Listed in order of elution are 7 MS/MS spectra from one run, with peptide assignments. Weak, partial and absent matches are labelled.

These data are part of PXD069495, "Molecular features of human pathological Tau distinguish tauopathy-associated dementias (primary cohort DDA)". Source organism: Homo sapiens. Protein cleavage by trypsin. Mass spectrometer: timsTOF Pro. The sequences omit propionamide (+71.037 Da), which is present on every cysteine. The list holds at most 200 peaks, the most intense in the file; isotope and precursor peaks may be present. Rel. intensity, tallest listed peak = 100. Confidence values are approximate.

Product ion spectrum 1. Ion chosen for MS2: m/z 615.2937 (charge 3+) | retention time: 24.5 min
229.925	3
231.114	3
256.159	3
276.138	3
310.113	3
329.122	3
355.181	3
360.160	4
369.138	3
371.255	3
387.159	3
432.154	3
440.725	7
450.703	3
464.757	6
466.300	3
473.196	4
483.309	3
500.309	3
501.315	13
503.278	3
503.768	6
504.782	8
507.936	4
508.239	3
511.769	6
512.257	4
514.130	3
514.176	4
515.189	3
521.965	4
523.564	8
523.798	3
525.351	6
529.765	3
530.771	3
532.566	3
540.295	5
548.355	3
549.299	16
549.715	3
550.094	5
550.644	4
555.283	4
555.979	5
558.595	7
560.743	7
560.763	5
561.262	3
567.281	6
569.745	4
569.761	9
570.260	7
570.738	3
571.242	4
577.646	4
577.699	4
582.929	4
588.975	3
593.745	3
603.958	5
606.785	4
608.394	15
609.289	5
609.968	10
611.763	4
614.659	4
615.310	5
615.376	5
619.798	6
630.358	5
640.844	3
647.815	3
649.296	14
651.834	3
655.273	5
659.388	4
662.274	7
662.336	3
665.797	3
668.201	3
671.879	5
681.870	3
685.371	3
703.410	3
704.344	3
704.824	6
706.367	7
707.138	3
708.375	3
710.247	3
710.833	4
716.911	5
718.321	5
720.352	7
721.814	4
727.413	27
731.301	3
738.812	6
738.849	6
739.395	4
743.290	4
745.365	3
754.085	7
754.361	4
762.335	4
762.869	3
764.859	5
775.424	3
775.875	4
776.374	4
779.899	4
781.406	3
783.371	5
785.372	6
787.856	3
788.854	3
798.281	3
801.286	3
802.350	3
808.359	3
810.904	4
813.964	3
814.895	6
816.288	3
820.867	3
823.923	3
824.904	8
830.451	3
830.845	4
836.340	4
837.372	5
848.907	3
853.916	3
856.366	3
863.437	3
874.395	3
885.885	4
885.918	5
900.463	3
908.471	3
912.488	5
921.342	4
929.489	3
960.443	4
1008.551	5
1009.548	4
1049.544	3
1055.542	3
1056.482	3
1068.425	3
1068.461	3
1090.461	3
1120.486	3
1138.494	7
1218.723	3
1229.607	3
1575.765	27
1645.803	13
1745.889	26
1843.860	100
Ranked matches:
1. FQEQECPPSPEPTRK | high, 90%
Precursor mass error: +1.2 ppm; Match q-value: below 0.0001; Protein: Ras-related protein R-Ras2 (RRAS2, P62070)
Ion assignments:
- 276.138: b2+
- 483.309: y4-H2O+
- 501.315: y4+
- 504.782: y9++
- 609.289: parent-H2O+++
- 630.358: y5+
- 647.815: y11-NH3++
- 662.274: b5+
- 720.352: y12++
- 727.413: y6+
- 775.875: y13-H2O++
- 776.374: y13-H2O++ isotope
- 848.907: y14++
- 1008.551: y9+
- 1009.548: y9+ isotope
- 1843.860: parent+

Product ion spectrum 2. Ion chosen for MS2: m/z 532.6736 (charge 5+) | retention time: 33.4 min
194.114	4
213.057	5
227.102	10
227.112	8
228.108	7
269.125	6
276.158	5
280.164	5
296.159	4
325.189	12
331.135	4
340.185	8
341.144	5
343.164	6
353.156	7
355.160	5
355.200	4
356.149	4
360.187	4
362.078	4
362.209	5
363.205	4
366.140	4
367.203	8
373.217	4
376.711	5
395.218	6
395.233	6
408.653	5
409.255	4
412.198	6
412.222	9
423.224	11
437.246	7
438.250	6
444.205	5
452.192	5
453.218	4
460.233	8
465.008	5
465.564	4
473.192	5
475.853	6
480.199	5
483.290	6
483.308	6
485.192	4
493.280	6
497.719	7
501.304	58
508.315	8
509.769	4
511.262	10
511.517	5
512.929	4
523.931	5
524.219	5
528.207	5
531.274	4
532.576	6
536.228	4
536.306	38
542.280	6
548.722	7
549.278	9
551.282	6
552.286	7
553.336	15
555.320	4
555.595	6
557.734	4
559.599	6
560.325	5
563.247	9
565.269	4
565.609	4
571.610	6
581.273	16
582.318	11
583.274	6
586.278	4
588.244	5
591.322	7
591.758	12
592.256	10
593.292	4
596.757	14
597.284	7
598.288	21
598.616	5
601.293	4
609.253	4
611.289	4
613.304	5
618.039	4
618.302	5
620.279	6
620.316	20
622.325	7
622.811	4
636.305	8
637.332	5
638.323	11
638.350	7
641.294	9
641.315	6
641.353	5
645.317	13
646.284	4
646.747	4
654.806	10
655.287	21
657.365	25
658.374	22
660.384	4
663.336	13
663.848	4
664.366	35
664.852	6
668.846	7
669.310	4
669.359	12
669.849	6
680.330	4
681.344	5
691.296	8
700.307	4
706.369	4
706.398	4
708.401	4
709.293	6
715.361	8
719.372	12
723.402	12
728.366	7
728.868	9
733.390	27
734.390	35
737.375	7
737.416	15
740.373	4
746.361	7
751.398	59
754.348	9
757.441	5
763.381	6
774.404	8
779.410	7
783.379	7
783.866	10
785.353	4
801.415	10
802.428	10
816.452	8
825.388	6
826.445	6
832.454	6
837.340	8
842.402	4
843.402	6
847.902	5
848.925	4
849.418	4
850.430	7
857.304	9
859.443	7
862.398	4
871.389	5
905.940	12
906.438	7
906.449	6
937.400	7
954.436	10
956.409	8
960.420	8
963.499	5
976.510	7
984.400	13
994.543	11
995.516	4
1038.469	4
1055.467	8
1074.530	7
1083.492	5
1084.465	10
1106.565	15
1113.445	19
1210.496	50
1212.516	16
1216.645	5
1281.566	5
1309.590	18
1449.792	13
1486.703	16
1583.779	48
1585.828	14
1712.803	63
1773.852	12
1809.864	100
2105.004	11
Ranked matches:
1. IPEPVQSVPEEESHRESEVPKEK | very high, 99%
Precursor mass error: +6.7 ppm; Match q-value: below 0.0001; Protein: Ankyrin-2 (ANK2, Q01484)
Ion assignments:
- 194.114: y3-NH3++
- 276.158: y2+
- 325.189: PVQ internal
- 340.185: b3+
- 412.222: PVQS internal
- 423.224: PEPV internal
- 437.246: b4+
- 483.290: y4-H2O+
- 501.304: y4+
- 508.315: a5+
- 536.306: b5+
- 551.282: PEPVQ internal
- 571.610: y14+++
- 663.336: y11++
- 664.366: b6+
- 723.402: a7+
- 733.390: b7-H2O+
- 751.398: b7+
- 783.379: y13-H2O++
- 783.866: y13-NH3++
- 816.452: y7+
- 832.454: b8-H2O+
- 847.902: y14-H2O++
- 848.925: b15-H2O++
- 1583.779: y13+
- 1712.803: y14+
- 1809.864: y15+

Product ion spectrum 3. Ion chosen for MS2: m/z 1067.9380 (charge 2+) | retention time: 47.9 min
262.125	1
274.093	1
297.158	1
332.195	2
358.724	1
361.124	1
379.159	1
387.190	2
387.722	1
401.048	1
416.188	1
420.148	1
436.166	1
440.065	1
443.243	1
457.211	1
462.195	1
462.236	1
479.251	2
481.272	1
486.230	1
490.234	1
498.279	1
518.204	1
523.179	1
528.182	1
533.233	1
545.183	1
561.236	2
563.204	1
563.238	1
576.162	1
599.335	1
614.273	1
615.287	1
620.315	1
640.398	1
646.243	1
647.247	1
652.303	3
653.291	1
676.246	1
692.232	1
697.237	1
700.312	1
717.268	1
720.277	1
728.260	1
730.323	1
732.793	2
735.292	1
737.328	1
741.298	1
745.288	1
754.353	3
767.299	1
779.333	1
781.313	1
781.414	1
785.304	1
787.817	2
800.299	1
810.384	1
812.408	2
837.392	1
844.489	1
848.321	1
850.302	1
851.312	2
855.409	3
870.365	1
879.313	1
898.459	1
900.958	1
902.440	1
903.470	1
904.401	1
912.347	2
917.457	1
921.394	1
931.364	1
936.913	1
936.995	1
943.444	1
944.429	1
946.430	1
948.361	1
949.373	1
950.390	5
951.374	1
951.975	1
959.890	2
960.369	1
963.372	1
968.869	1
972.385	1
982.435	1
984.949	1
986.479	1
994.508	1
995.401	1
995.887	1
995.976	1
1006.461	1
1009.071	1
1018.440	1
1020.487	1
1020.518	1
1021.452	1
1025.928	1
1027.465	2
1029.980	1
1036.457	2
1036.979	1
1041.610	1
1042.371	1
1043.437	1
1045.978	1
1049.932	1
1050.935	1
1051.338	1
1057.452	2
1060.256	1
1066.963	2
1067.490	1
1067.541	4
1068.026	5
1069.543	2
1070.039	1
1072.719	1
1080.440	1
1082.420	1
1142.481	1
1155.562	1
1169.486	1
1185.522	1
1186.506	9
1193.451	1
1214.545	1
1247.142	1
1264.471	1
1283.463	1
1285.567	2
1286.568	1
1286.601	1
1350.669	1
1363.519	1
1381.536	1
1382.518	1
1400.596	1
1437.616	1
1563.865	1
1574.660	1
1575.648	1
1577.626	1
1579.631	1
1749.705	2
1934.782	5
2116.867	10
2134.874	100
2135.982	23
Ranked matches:
1. SLGECCDVEDSTTCFNAK | very high, 99%
Precursor mass error: -1.8 ppm; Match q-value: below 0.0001; Protein: Vitamin D-binding protein (GC, P02774)
Ion assignments:
- 332.195: y3+
- 387.190: b4+
- 462.236: y4-NH3+
- 561.236: b5+
- 717.268: b6-H2O+
- 735.292: b6+
- 737.328: y6-NH3+
- 754.353: y6+
- 787.817: y13++
- 837.392: y7-H2O+
- 850.302: b7+
- 855.409: y7+
- 931.364: b8-H2O+
- 949.373: b8+
- 1057.452: y9+
- 1169.486: y10-NH3+
- 1186.506: y10+
- 1193.451: b10+
- 1285.567: y11+
- 1286.568: y11+ isotope
- 1363.519: b12-H2O+
- 1381.536: b12+
- 1400.596: y12+
- 1574.660: y13+
- 1934.782: y16+
- 2134.874: parent+

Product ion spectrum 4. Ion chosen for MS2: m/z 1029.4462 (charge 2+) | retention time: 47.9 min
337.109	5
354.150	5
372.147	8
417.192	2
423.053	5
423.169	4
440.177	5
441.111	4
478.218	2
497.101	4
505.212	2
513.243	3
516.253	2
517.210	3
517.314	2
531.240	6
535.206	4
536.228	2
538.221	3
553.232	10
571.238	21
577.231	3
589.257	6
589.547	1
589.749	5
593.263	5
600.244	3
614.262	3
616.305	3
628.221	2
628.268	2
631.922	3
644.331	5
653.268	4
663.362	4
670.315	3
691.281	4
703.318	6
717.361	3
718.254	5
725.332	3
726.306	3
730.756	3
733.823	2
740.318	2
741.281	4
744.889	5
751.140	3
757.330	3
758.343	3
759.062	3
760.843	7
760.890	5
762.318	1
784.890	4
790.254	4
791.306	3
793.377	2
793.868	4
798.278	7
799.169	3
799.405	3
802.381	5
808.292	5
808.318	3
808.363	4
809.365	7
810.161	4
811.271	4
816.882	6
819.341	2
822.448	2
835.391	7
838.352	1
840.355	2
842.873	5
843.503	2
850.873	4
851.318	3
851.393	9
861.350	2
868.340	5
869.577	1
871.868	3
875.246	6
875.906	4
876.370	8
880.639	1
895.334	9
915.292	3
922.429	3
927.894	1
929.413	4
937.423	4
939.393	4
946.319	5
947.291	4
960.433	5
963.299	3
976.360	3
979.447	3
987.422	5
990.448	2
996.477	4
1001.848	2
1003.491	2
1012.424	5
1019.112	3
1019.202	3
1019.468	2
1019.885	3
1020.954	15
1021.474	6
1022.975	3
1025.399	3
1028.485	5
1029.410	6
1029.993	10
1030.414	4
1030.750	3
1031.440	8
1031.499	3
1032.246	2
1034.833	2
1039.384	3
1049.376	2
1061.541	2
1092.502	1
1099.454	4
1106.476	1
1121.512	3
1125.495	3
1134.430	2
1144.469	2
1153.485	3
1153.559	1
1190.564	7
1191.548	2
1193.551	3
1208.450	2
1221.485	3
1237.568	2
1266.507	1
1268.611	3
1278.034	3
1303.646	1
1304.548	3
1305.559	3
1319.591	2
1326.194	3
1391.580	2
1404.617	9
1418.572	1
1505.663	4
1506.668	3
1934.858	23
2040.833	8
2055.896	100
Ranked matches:
1. NSSTYWEGNPEM[+15.9949]ETLQR | low, 60%
Ion assignments:
- 372.147: b4-H2O+
- 517.314: y4+
- 535.206: b5-H2O+
- 553.232: b5+
- 793.377: y6+
- 840.355: a7+
- 851.318: b7-NH3+
- 868.340: b7+
- 922.429: y7+
- 1019.468: y8+
- 1190.564: y10+
- 1319.591: y11+
- 1505.663: y12+
- 1506.668: y12+ isotope

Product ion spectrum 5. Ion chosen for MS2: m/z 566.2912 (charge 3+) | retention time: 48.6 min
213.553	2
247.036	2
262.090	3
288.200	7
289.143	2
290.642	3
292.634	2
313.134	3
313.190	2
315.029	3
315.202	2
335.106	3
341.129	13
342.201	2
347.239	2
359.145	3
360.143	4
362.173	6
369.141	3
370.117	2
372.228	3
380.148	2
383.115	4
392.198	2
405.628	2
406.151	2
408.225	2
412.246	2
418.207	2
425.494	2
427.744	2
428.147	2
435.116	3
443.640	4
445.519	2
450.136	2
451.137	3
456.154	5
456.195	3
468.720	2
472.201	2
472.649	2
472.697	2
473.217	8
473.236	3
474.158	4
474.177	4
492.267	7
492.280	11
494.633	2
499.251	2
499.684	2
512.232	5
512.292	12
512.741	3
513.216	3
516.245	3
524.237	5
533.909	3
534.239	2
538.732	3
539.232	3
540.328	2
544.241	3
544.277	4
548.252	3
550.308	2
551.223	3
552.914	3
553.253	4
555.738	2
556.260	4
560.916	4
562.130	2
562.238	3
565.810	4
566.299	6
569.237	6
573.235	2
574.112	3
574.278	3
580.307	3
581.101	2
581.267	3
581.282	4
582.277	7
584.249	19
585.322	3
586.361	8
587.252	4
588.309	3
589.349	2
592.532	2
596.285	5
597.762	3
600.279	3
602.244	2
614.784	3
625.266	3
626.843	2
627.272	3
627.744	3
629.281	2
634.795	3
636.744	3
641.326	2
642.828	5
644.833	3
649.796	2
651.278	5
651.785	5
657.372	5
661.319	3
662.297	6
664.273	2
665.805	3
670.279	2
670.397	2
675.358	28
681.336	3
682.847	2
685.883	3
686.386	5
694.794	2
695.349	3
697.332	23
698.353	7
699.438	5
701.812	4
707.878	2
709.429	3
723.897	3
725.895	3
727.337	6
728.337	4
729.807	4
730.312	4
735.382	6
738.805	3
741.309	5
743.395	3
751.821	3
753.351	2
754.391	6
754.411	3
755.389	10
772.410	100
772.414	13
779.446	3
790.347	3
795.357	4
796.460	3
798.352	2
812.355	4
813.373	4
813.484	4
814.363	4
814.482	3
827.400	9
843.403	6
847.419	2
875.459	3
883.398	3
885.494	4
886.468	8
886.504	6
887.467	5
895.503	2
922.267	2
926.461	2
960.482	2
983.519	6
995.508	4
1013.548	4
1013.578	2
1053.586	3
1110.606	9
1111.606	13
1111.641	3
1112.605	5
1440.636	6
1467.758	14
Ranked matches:
1. IDPSCPQLPYTVHR | very high, 99%
Precursor mass error: +6.8 ppm; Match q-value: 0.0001; Protein: Long-chain-fatty-acid--CoA ligase ACSBG1 (ACSBG1, Q96GR2)
Ion assignments:
- 362.173: PYT internal
- 512.292: y4+
- 569.237: b5-H2O+
- 584.249: PSCPQ internal
- 587.252: b5+
- 642.828: y10++
- 675.358: y5+
- 697.332: PSCPQL internal
- 753.351: b13-NH3++
- 754.391: y6-H2O+
- 755.389: y6-NH3+
- 772.410: y6+
- 812.355: b7+
- 885.494: y7+
- 1013.548: y8+
- 1110.606: y9+

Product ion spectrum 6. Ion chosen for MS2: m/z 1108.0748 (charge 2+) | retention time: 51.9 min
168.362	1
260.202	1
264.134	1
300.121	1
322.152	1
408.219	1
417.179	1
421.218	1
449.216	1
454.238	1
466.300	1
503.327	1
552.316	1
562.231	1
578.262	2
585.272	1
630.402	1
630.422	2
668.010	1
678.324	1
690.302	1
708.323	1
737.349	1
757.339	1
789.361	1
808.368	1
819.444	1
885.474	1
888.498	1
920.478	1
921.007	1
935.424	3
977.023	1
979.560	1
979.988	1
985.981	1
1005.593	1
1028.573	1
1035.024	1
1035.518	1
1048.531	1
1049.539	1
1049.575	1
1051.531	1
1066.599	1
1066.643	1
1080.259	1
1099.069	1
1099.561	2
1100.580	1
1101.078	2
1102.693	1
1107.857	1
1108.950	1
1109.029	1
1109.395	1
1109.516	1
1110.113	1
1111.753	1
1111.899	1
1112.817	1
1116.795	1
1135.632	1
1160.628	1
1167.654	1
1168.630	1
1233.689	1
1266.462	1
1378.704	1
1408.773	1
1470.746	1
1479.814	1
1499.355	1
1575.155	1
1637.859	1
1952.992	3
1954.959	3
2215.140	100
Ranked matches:
1. VYWETGAQITSPHDKEILK | high, 90%
Precursor mass error: +1.3 ppm; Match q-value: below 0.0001; Protein: Glucose 1,6-bisphosphate synthase (PGM2L1, Q6PCE3)
Ion assignments:
- 421.218: a3+
- 449.216: b3+
- 578.262: b4+
- 630.422: y5+
- 789.361: b7-H2O+
- 819.444: y15++
- 935.424: b8+
- 977.023: y17++
- 979.560: y8+
- 1035.024: b18++
- 1035.518: b18++ isotope
- 1049.575: y9-NH3+
- 1066.599: y9+
- 1099.069: parent-H2O++
- 1099.561: parent-NH3++
- 1167.654: y10+
- 1408.773: y12+
- 1479.814: y13+
- 1637.859: y15+
- 1952.992: y17+
- 2215.140: parent+

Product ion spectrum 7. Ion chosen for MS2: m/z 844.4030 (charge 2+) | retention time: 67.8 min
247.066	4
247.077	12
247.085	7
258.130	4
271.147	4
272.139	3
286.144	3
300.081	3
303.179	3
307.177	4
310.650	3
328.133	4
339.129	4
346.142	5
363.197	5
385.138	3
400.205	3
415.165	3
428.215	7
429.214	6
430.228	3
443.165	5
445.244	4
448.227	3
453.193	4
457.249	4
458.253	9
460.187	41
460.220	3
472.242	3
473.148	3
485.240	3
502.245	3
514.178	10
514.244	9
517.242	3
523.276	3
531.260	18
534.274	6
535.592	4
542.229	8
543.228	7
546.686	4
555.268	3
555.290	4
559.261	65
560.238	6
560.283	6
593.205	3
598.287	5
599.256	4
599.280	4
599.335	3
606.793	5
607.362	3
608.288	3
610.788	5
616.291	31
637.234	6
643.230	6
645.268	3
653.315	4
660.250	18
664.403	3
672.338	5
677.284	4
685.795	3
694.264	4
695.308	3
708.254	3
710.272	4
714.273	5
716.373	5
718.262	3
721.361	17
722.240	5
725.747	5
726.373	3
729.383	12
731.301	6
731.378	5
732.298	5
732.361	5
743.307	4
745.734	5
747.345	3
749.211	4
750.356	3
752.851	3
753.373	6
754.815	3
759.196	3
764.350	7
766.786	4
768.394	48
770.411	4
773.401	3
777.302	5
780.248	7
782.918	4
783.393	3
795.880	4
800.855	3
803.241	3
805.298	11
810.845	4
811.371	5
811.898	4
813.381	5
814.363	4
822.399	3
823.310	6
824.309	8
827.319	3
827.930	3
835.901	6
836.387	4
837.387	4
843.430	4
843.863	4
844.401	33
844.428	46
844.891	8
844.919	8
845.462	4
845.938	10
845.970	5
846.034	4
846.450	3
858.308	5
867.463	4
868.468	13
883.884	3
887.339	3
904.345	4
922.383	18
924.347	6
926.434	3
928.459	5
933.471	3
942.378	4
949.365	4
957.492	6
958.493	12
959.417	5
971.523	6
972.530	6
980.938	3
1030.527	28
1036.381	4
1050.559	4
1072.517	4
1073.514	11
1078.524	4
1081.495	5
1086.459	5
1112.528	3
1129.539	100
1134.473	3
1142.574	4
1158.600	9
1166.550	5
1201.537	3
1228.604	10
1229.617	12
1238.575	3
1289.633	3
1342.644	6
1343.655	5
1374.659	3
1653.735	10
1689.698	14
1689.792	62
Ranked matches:
1. MDVNVGDIDIEGPEGK | high, 90%
Precursor mass error: +8.5 ppm; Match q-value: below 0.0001; Protein: Neuroblast differentiation-associated protein AHNAK (AHNAK, Q09666)
Ion assignments:
- 247.077: b2+
- 328.133: b3-H2O+
- 346.142: b3+
- 428.215: DVNV internal
- 430.228: y4+
- 443.165: b4-NH3+
- 460.187: b4+
- 531.260: a5+
- 542.229: b5-NH3+
- 559.261: b5+
- 598.287: y6-H2O+
- 599.256: b6-NH3+
- 599.280: y6-NH3+
- 616.291: y6+
- 714.273: b7-NH3+
- 721.361: y14++
- 729.383: y7+
- 731.301: b7+
- 835.901: parent-NH3++
- 844.401: parent++
- 942.378: b9-NH3+
- 957.492: y9+
- 959.417: b9+
- 1072.517: b10+
- 1112.528: y11-NH3+
- 1129.539: y11+
- 1201.537: b11+
- 1228.604: y12+
- 1229.617: y12+ isotope
- 1342.644: y13+
- 1343.655: y13+ isotope